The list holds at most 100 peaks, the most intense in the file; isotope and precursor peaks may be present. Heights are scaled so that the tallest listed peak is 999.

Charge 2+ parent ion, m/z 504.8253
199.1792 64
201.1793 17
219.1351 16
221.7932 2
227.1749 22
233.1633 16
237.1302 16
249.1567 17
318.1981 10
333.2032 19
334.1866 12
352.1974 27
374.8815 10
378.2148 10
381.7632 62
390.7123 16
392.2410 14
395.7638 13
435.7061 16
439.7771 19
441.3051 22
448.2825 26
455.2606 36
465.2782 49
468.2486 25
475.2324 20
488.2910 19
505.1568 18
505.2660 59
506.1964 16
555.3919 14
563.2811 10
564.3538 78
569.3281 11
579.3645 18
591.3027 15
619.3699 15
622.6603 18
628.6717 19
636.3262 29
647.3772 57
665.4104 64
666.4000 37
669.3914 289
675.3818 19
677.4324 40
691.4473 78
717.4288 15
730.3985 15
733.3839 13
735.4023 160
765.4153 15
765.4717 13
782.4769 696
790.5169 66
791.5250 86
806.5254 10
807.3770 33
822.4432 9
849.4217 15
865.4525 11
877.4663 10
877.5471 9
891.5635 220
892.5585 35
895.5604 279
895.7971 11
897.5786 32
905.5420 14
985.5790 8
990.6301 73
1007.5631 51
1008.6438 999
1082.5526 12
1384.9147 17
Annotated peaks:
y6 782.4769
y7 895.5604
y7++ 448.2825
b2 227.1749
b3 441.3051
a2 199.1792
precursor 1008.6438
First choice: LLK[hydroxyisobutyryl]QPVPK [leaning, 70%] or LLKQPVPK[hydroxyisobutyryl] [doubtful, 20%]
The site of the modification is ambiguous.
From protein: [Pyruvate dehydrogenase (acetyl-transferring)] kinase isozyme 3, mitochondrial (Pdk3, Q922H2)
Location: 7-14
Measured neutral mass: 1007.636 Da

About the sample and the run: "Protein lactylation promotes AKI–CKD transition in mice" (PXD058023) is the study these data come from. The sample was obtained from Mus musculus. Sample details: material: kidney. Digestion: trypsin. Instrument = timsTOF Pro. Charge deconvolution was applied to those fragments whose charge was readable.